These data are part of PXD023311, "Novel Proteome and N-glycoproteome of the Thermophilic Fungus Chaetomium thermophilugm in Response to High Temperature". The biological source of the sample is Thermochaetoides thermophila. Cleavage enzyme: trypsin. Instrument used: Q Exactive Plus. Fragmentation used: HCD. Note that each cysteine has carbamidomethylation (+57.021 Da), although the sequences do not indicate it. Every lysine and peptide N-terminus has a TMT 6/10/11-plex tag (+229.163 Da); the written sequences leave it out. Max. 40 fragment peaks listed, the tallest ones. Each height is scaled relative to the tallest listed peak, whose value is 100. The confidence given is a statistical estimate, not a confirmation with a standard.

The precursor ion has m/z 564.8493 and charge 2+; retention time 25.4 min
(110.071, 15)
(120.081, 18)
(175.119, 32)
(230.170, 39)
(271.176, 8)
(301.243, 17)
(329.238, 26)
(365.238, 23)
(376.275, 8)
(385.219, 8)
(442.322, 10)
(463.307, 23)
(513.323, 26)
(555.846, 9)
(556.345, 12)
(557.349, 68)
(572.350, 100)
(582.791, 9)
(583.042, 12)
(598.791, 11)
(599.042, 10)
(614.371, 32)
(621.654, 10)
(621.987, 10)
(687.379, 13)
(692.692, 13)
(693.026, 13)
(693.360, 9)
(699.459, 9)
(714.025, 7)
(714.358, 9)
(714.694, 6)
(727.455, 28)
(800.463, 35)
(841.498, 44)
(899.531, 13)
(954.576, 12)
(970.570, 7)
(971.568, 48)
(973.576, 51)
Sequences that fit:
1. VLDGLNLR (0.99)
Mass error: -2.2 ppm; Species: Chaetomium thermophilum
Fragment assignments:
(110.071, 15) unassigned
(120.081, 18) unassigned
(175.119, 32) y1
(230.170, 39) tag ion
(271.176, 8) y2-NH3
(301.243, 17) a1
(329.238, 26) b1
(365.238, 23) unassigned
(376.275, 8) unassigned
(385.219, 8) y3-NH3
(442.322, 10) b2
(463.307, 23) unassigned
(513.323, 26) unassigned
(555.846, 9) parent-H2O^2
(556.345, 12) parent-H2O^2 isotope
(557.349, 68) b3
(572.350, 100) y5
(582.791, 9) unassigned
(583.042, 12) unassigned
(598.791, 11) unassigned
(599.042, 10) unassigned
(614.371, 32) b4
(621.654, 10) unassigned
(621.987, 10) unassigned
(687.379, 13) y6
(692.692, 13) unassigned
(693.026, 13) unassigned
(693.360, 9) unassigned
(699.459, 9) a5
(714.025, 7) unassigned
(714.358, 9) unassigned
(714.694, 6) unassigned
(727.455, 28) b5
(800.463, 35) y7
(841.498, 44) b6
(899.531, 13) unassigned
(954.576, 12) b7
(970.570, 7) unassigned
(971.568, 48) unassigned
(973.576, 51) unassigned